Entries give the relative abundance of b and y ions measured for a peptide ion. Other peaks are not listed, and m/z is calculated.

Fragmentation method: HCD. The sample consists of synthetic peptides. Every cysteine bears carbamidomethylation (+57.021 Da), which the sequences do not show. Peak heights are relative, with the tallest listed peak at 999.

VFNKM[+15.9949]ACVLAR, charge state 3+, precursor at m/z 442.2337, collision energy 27
    175.119 [110] [y1]
    180.124 [8] [y3(2+)]
    229.658 [6] [y4(2+)]
    246.156 [127] [y2]
    247.144 [134] [b2]
    309.673 [14] [y5(2+)]
    318.662 [9] [b5(2+)]
    354.181 [10] [b6(2+)]
    359.240 [321] [y3]
    361.187 [9] [b3]
    418.710 [13] [y7(2+)]
    434.196 [15] [b7(2+)]
    458.309 [264] [y4]
    482.757 [371] [y8(2+)]
    489.282 [12] [b4]
    539.778 [999] [y9(2+)]
    540.272 [510] [b9(2+)]
    613.313 [918] [y10(2+)]
    618.339 [181] [y5]
    636.317 [9] [b5]
    689.376 [329] [y6]
    707.354 [32] [b6]
    836.412 [300] [y7]
    867.385 [28] [b7]
    964.507 [38] [y8]

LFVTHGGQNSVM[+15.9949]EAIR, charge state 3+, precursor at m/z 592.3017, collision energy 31
    175.119 [225] [y1]
    261.160 [340] [b2]
    288.203 [62] [y2]
    318.163 [114] [y5(2+)]
    328.182 [148] [b6(2+)]
    359.240 [186] [y3]
    367.697 [55] [y6(2+)]
    411.213 [29] [y7(2+)]
    488.283 [363] [y4]
    521.259 [51] [b10(2+)]
    598.335 [51] [b5]
    635.318 [999] [y5]
    655.356 [25] [b6]
    657.815 [91] [y12(2+)]
    708.338 [104] [y13(2+)]
    708.832 [138] [b13(2+)]
    712.378 [48] [b7]
    734.387 [197] [y6]
    757.873 [163] [y14(2+)]
    821.419 [76] [y7]
    831.407 [94] [y15(2+)]
    840.436 [58] [b8]
    935.461 [53] [y8]
    1041.511 [76] [b10]
    1120.542 [20] [y10]
    1177.563 [69] [y11]

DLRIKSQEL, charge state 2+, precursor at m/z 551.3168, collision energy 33
    132.102 [170] [y1]
    229.118 [93] [b2]
    261.145 [100] [y2]
    357.219 [80] [b6(2+)]
    385.219 [340] [b3]
    421.248 [191] [b7(2+)]
    437.261 [124] [y7(2+)]
    485.769 [398] [b8(2+)]
    493.803 [999] [y8(2+)]
    498.303 [379] [b4]
    604.330 [60] [y5]
    626.398 [687] [b5]
    713.430 [113] [b6]
    717.414 [55] [y6]
    841.489 [413] [b7]
    873.515 [66] [y7]
    970.532 [91] [b8]

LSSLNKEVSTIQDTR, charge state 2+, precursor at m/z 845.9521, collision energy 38
    175.119 [225] [y1]
    201.123 [152] [b2]
    276.167 [999] [y2]
    288.155 [105] [b3]
    391.194 [75] [y3]
    519.252 [71] [y4]
    530.288 [113] [b10(2+)]
    588.815 [35] [y10(2+)]
    632.336 [73] [y5]
    733.384 [105] [y6]
    772.420 [77] [b7]
    789.410 [30] [y14(2+)]
    820.416 [481] [y7]
    919.484 [512] [y8]
    1048.527 [622] [y9]
    1059.568 [24] [b10]
    1176.622 [233] [y10]
    1290.665 [238] [y11]

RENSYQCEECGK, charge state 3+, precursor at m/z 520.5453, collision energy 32
    147.113 [225] [y1]
    204.134 [283] [y2]
    286.151 [99] [b2]
    364.165 [366] [y3]
    391.644 [91] [y6(2+)]
    400.194 [175] [b3]
    487.226 [999] [b4]
    493.208 [272] [y4]
    622.250 [301] [y5]
    650.289 [564] [b5]
    778.348 [243] [b6]
    782.281 [545] [y6]
    910.339 [201] [y7]

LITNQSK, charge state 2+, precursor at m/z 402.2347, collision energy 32
    147.113 [42] [y1]
    227.175 [152] [b2]
    328.223 [5] [b3]
    577.294 [999] [y5]
    690.378 [288] [y6]

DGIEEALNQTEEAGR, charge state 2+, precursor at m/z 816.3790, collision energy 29
    173.056 [30] [b2]
    175.119 [53] [y1]
    232.140 [164] [y2]
    286.140 [298] [b3]
    303.178 [213] [y3]
    415.182 [151] [b4]
    432.220 [168] [y4]
    544.225 [106] [b5]
    561.263 [141] [y5]
    615.262 [247] [b6]
    662.310 [362] [y6]
    673.813 [16] [y12(2+)]
    728.346 [76] [b7]
    790.369 [292] [y7]
    842.389 [24] [b8]
    904.412 [999] [y8]
    970.448 [25] [b9]
    1017.496 [687] [y9]
    1071.495 [63] [b10]
    1088.533 [660] [y10]
    1200.538 [53] [b11]
    1217.576 [406] [y11]
    1329.580 [50] [b12]
    1346.618 [275] [y12]

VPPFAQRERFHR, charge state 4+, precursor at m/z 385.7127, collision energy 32
    175.119 [333] [y1]
    197.128 [36] [b2]
    308.177 [25] [y4(2+)]
    312.178 [10] [y2]
    361.202 [54] [b9(3+)]
    367.200 [43] [y8(3+)]
    372.699 [16] [y5(2+)]
    416.223 [83] [y9(3+)]
    448.574 [999] [y10(3+)]
    459.246 [21] [y3]
    463.248 [12] [b8(2+)]
    480.925 [152] [y11(3+)]
    514.779 [12] [y7(2+)]
    550.297 [59] [y8(2+)]
    623.831 [106] [y9(2+)]
    672.358 [126] [y10(2+)]

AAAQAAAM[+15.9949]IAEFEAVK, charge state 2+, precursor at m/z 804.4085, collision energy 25
    143.081 [321] [b2]
    147.113 [229] [y1]
    214.119 [400] [b3]
    246.181 [141] [y2]
    317.218 [245] [y3]
    342.177 [736] [b4]
    413.214 [781] [b5]
    446.261 [202] [y4]
    484.251 [466] [b6]
    555.289 [205] [b7]
    562.786 [30] [y10(2+)]
    593.329 [271] [y5]
    598.305 [24] [y11(2+)]
    633.824 [69] [y12(2+)]
    697.853 [237] [y13(2+)]
    702.324 [186] [b8]
    722.372 [272] [y6]
    733.371 [241] [y14(2+)]
    768.890 [14] [y15(2+)]
    793.409 [656] [y7]
    815.408 [166] [b9]
    886.445 [82] [b10]
    906.493 [438] [y8]
    1015.488 [63] [b11]
    1053.529 [500] [y9]
    1124.566 [973] [y10]
    1162.556 [24] [b12]
    1195.603 [999] [y11]
    1266.640 [740] [y12]
    1291.599 [29] [b13]
    1362.636 [22] [b14]
    1394.698 [58] [y13]
    1461.704 [13] [b15]
    1465.736 [19] [y14]

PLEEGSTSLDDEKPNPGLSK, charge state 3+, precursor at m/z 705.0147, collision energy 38
    147.113 [216] [y1]
    211.144 [692] [b2]
    234.145 [548] [y2]
    340.187 [354] [b3]
    347.229 [95] [y3]
    356.703 [25] [y7(2+)]
    404.250 [109] [y4]
    420.751 [31] [y8(2+)]
    469.229 [135] [b4]
    485.272 [11] [y9(2+)]
    501.303 [999] [y5]
    526.251 [42] [b5]
    542.785 [17] [y10(2+)]
    613.283 [28] [b6]
    615.346 [81] [y6]
    656.841 [29] [y12(2+)]
    712.399 [628] [y7]
    750.881 [24] [y14(2+)]
    794.397 [12] [y15(2+)]
    801.362 [21] [b8]
    822.907 [20] [y16(2+)]
    840.494 [98] [y8]
    887.429 [15] [y17(2+)]
    951.950 [11] [y18(2+)]
    969.536 [75] [y9]
    1008.492 [9] [y19(2+)]
    1029.474 [12] [b10]
    1084.563 [71] [y10]
    1199.590 [118] [y11]
    1312.674 [51] [y12]
    1399.706 [56] [y13]
    1500.754 [20] [y14]
    1644.807 [6] [y16]

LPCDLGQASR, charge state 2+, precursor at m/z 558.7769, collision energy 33
    175.119 [456] [y1]
    211.144 [253] [b2]
    486.202 [72] [b4]
    502.235 [999] [y9(2+)]
    518.268 [204] [y5]
    631.352 [196] [y6]
    746.379 [253] [y7]
    906.410 [255] [y8]

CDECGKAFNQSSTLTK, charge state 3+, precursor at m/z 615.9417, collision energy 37
    147.113 [999] [y1]
    248.160 [763] [y2]
    276.065 [739] [b2]
    361.245 [363] [y3]
    405.107 [528] [b3]
    462.292 [102] [y4]
    549.324 [288] [y5]
    636.356 [658] [y6]
    764.415 [338] [y7]
    821.292 [137] [b7]
    878.458 [408] [y8]
    1025.526 [344] [y9]
    1096.563 [335] [y10]

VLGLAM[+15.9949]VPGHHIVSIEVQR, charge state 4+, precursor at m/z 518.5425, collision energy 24
    175.119 [18] [y1]
    201.627 [4] [y3(2+)]
    213.160 [273] [b2]
    270.181 [30] [b3]
    303.178 [20] [y2]
    322.690 [10] [y5(2+)]
    366.206 [9] [y6(2+)]
    383.265 [10] [b4]
    402.246 [74] [y3]
    414.566 [8] [b12(3+)]
    447.588 [9] [b13(3+)]
    454.302 [19] [b5]
    457.921 [36] [y12(3+)]
    472.282 [3] [y8(2+)]
    476.599 [4] [b14(3+)]
    531.289 [123] [y4]
    539.956 [28] [y14(3+)]
    540.812 [20] [y9(2+)]
    557.308 [7] [b16(3+)]
    563.635 [259] [y15(3+)]
    564.803 [110] [b11(2+)]
    590.331 [3] [b17(3+)]
    601.330 [104] [y16(3+)]
    601.338 [104] [b6]
    609.341 [37] [y10(2+)]
    620.337 [999] [y17(3+)]
    621.345 [267] [b12(2+)]
    637.852 [30] [y11(2+)]
    644.373 [36] [y5]
    658.031 [301] [y18(3+)]
    670.879 [18] [b13(2+)]
    686.378 [688] [y12(2+)]
    700.406 [12] [b7]
    714.395 [34] [b14(2+)]
    731.405 [178] [y6]
    735.912 [167] [y13(2+)]
    809.430 [135] [y14(2+)]
    830.473 [82] [y7]
    835.458 [9] [b16(2+)]
    844.949 [171] [y15(2+)]
    901.491 [5] [y16(2+)]
    930.001 [9] [y17(2+)]
    943.557 [20] [y8]
    1080.616 [10] [y9]